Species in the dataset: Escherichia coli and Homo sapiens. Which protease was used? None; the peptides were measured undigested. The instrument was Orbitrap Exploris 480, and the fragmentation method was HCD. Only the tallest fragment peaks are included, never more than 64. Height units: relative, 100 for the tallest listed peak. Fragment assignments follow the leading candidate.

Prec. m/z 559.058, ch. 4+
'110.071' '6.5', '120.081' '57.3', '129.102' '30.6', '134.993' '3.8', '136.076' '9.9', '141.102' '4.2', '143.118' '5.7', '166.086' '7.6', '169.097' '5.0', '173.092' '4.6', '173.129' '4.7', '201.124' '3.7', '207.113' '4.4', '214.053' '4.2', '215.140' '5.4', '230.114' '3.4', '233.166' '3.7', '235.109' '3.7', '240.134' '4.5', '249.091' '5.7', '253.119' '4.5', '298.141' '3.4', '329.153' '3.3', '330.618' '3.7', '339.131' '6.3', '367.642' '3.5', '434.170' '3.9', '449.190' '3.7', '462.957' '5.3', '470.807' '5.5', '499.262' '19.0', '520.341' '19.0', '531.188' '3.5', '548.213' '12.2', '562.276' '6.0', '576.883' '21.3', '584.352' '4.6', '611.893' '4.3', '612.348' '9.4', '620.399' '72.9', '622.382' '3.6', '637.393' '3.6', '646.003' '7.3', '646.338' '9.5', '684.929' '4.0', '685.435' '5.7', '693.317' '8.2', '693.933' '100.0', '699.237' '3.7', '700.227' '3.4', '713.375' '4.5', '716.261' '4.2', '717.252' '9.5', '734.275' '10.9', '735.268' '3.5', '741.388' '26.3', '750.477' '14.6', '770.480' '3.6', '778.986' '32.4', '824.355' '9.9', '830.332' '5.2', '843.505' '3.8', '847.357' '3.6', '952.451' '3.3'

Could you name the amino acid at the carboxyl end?
Leucine or isoleucine, written L/I.

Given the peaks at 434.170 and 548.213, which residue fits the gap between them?
Gap of 114.043 observed, consistent with residue mass 114.043 for asparagine (N).

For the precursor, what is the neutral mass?
2232.203 Da. Working: subtract the proton mass 1.00728 from the m/z, then multiply by 4.

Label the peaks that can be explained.
470.807  y(8)++
520.341  y(9)++
576.883  y(10)++
620.399  y(11)++
693.933  y(12)++
462.957  y(12)+++
750.477  y(13)++
778.986  y(14)++
843.505  y(15)++
249.091  b(2)
434.170  b(4)
548.213  b(5)
734.275  b(7)
847.357  b(8)
684.929  y(12)-H2O++
770.480  y(14)-NH3++
531.188  b(5)-NH3
716.261  b(7)-H2O
717.252  b(7)-NH3
830.332  b(8)-NH3
173.129  SL-CO internal
201.124  SL internal
207.113  FS-CO internal
235.109  FS internal
120.081  F immonium
685.435  y(12)-H2O++ iso1

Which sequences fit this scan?
1. TM[+15.9949]ANNEGLFSLVARKLSRPL 0.99

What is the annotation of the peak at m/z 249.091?
The ion observed at m/z 249.091 is b(2). It represents the first 2 residues (TM), charge 1+.

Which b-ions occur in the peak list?
b2, b4, b5, b7 and b8.